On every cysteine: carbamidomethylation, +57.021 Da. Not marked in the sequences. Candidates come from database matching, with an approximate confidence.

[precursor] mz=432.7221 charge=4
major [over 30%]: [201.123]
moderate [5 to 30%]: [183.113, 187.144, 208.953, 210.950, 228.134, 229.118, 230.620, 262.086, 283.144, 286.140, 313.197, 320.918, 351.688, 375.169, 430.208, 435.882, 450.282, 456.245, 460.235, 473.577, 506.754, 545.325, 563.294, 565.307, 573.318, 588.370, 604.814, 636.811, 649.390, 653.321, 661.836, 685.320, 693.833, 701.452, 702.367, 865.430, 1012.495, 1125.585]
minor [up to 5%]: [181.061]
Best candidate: DIINM[Oxidation]LFYHDRFK (firm)
Elemental formula: C80H118N20O21S
Explained intensity: 66%
Cleavages seen: 9 of 12
Protein: Glycogen phosphorylase, liver form (PYGL, P06737)
Position in protein: 761-773
Organism: Homo sapiens
Observed mass: 1726.859 Da
Residues the ladder does not order: D1-I2, R11-K13
Peak assignments: 201.12 [a2], 228.13 [internal IN], 229.12 [b2], 262.09 [internal NM[Oxidation]], 351.69 [y5++], 375.17 [internal INM[Oxidation]], 450.28 [y3], 456.25 [b4], 506.75 [y7++], 563.29 [y8++], 565.31 [y4], 604.81 [y9-CH4SO++], 636.81 [y9++], 661.84 [y10-CH4SO++], 685.32 [y10-NH3++], 693.83 [y10++], 702.37 [y5], 865.43 [y6], 1012.50 [y7], 1125.59 [y8]

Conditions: The material is from Homo sapiens. Sample conditions: material: cell lysate tryptic digest; method: 1D RP UHPLC-MS/MS, 600 min gradient. The sample was digested using trypsin. Fragmented using HCD.